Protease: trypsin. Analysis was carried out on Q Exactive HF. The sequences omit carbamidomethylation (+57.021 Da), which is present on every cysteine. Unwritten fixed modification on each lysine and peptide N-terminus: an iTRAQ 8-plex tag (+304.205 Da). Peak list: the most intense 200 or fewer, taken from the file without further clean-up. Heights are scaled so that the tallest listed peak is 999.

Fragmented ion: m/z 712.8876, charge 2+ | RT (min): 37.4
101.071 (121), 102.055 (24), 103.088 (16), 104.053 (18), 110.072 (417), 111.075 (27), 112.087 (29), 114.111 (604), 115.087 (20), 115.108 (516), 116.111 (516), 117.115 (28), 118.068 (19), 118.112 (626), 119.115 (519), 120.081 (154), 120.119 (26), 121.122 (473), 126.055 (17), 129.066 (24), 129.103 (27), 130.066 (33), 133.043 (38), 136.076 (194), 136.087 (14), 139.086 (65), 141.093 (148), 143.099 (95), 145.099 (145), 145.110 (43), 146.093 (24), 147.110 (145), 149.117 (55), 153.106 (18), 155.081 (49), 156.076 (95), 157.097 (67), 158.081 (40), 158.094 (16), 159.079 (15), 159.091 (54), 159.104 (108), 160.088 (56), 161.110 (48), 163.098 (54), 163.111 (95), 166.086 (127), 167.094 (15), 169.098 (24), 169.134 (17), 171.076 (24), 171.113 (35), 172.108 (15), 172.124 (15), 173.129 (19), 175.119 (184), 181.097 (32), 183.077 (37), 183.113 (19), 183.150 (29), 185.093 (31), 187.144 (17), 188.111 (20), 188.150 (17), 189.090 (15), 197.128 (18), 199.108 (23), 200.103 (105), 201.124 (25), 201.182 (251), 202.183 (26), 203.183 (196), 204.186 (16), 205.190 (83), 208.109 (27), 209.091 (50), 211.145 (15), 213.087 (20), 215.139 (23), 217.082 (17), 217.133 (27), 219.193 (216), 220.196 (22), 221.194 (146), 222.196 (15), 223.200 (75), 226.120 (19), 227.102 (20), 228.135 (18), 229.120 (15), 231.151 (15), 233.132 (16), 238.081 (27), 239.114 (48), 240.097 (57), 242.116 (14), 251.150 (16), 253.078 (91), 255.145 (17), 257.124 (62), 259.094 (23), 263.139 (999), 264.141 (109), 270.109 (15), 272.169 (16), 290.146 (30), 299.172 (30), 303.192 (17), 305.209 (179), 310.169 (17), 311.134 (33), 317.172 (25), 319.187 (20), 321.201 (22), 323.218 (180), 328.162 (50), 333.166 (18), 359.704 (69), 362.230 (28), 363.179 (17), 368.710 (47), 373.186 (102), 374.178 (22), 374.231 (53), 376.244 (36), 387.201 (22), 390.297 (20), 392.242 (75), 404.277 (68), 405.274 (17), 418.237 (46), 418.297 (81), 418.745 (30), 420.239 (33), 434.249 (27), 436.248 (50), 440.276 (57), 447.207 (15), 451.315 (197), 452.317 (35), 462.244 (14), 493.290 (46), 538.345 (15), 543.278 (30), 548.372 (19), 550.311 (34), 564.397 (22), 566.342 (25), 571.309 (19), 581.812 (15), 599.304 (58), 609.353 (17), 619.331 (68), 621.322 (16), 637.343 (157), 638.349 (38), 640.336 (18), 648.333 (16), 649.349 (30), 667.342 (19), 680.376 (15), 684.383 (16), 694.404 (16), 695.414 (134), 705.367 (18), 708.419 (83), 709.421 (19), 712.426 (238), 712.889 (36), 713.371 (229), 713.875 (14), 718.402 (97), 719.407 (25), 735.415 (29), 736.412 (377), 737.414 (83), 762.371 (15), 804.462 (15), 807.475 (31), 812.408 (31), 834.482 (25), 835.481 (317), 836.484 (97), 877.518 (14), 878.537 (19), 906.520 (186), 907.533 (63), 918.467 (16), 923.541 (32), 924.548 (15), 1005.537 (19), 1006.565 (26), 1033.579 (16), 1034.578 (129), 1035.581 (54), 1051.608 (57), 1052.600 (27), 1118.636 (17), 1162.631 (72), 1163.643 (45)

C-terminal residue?
Phenylalanine, F.

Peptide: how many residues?
11 residues long.

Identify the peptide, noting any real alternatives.
1. STGSVVAQQPF [99%]

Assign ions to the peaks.
* 101.071 = Imm-Q
* 114.111 = tag reporter
* 115.108 = tag reporter
* 116.111 = tag reporter
* 117.115 = tag reporter
* 118.112 = tag reporter
* 119.115 = tag reporter
* 120.119 = tag reporter
* 121.122 = tag reporter
* 166.086 = y1
* 263.139 = y2
* 264.141 = y2 isotope
* 299.172 = internal VAQ
* 328.162 = internal AQQ
* 373.186 = y3-18
* 392.242 = b1
* 493.290 = b2
* 550.311 = b3
* 609.353 = a4
* 619.331 = b4-18
* 637.343 = b4
* 638.349 = b4 isotope
* 708.419 = a5
* 709.421 = a5 isotope
* 712.889 = p^2+
* 718.402 = b5-18
* 719.407 = b5-18 isotope
* 736.412 = b5
* 737.414 = b5 isotope
* 835.481 = b6
* 836.484 = b6 isotope
* 906.520 = b7
* 1034.578 = b8
* 1035.581 = b8 isotope
* 1162.631 = b9
* 1163.643 = b9 isotope

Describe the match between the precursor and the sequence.
That is an error of -0.5 ppm, since the calculated m/z is 712.8880.